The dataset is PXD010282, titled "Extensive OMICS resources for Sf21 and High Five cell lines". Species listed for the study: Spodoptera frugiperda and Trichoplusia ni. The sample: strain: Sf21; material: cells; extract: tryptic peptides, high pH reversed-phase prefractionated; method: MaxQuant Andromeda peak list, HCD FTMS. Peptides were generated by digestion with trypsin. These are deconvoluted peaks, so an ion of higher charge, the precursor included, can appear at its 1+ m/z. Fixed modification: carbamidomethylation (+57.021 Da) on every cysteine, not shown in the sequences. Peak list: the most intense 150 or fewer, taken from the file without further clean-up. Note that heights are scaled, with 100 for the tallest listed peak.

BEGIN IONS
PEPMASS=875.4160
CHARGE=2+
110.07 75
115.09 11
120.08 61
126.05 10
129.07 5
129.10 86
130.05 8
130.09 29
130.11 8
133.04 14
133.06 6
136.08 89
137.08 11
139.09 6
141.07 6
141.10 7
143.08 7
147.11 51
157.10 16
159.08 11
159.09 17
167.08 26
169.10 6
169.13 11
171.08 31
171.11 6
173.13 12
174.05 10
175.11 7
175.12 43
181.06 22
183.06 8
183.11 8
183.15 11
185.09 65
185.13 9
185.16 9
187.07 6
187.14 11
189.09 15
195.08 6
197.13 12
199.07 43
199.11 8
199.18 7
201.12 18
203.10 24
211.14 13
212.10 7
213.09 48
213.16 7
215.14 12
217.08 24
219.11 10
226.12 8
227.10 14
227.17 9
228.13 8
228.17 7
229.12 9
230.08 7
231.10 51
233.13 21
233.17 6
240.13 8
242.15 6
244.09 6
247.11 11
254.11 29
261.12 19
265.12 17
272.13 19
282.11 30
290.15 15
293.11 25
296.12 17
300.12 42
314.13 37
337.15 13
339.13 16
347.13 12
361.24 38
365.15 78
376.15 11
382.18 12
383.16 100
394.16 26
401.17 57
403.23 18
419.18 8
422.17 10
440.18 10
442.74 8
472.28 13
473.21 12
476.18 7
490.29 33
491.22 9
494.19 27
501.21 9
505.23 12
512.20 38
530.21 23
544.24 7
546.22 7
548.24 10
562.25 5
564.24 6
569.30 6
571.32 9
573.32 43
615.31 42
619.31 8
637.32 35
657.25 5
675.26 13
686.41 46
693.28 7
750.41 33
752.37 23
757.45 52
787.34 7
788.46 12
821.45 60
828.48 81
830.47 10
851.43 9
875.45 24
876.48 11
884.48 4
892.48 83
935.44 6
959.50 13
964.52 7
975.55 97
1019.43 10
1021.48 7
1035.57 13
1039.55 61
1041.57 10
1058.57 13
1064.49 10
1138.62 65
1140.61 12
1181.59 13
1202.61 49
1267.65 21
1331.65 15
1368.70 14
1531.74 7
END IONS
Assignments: {"147.11": "y1 +K", "361.24": "y3 +TL", "490.29": "y4 +E", "637.32": "y5 +M[Oxidation]", "750.41": "y6 +L", "821.45": "y7 +A", "892.48": "y8 +A", "1039.55": "y9 +F", "1202.61": "y10 +Y", "1331.65": "y11 +E", "217.08": "b2 +ES", "419.18": "b4 +TT", "129.10": "y1-H2O", "130.09": "y1-NH3", "472.28": "y4-H2O", "573.32": "y5-CH4SO", "619.31": "y5-H2O", "686.41": "y6-CH4SO", "757.45": "y7-CH4SO", "828.48": "y8-CH4SO", "975.55": "y9-CH4SO", "1138.62": "y10-CH4SO", "1267.65": "y11-CH4SO", "1368.70": "y12-CH4SO", "199.07": "b2-H2O", "300.12": "b3-H2O", "401.17": "b4-H2O", "530.21": "b5-H2O", "693.28": "b6-H2O", "189.09": "a2", "290.15": "internal-FAA", "376.15": "internal-TEY-H2O", "382.18": "internal-YFA", "394.16": "internal-TEY", "403.23": "internal-FAAL", "440.18": "internal-EYF", "491.22": "internal-LM[Oxidation]ET", "120.08": "immonium F", "136.08": "immonium Y", "130.11": "y1-H2O isotope", "137.08": "immonium Y isotope"}
Likeliest peptide: ESTTEYFAALM[Oxidation]ETLK (99%)
Elemental formula: C77H120N16O28S
Error: -0.2 ppm
Cleavages seen: 11 of 14
Protein match: RRP12-like protein (LOC118274901, A0A9R0EWI9)
Residues: 163-177
Neutral mass: 1748.817 Da